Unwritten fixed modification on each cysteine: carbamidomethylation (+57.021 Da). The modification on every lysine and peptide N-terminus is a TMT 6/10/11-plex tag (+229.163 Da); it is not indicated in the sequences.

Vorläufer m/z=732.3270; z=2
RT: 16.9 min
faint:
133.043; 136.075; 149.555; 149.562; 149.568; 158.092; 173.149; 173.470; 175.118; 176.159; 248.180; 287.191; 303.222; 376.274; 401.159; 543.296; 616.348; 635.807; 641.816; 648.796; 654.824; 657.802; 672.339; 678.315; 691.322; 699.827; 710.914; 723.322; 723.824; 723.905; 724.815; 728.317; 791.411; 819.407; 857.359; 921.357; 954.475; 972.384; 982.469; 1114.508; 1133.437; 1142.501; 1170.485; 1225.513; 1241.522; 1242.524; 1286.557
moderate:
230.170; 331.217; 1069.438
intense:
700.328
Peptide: TPDEFYCM[Oxidation]R (confidence 99%)
Explained intensity: 73%
Cleavages seen: 7 of 8
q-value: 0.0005
Protein match: Glutamate pyruvate transaminase (CTHT_0044020, G0S8Z8)
Residues: 428-436
Protein's organism: Chaetomium thermophilum
Order not shown by the fragments: P2-D3
Peak labels: imm(C(cam)) (133.043), imm(Y) (136.075), y1-NH3 (158.092), y1 (175.118), tag ion (230.170), a1 (303.222), b1 (331.217), b3 (543.296), b4 (672.339), precursor-CH4SO 2+ (700.328), precursor-H2O 2+ (723.322), precursor-H2O 2+ isotope (723.824), y5-CH4SO (728.317), a5 (791.411), b5 (819.407), y6-CH4SO (857.359), y6 (921.357), a6 (954.475), y7-CH4SO (972.384), b6 (982.469), y8-CH4SO (1069.438), a7 (1114.508), y8 (1133.437), b7 (1142.501)

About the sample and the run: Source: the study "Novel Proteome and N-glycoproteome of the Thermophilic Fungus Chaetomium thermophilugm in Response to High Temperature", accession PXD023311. The analysed material came from Thermochaetoides thermophila. Experimental condition: strain: CGMCC 3.17990; material: mycelium; medium: CCM medium; time: 3 days growth; temperature: 30, 50 and 55 °C mixed in one TMT set; fraction: 11. Enzyme used for proteolysis: trypsin. Peptides were fragmented with HCD and the spectra were recorded on Q Exactive Plus.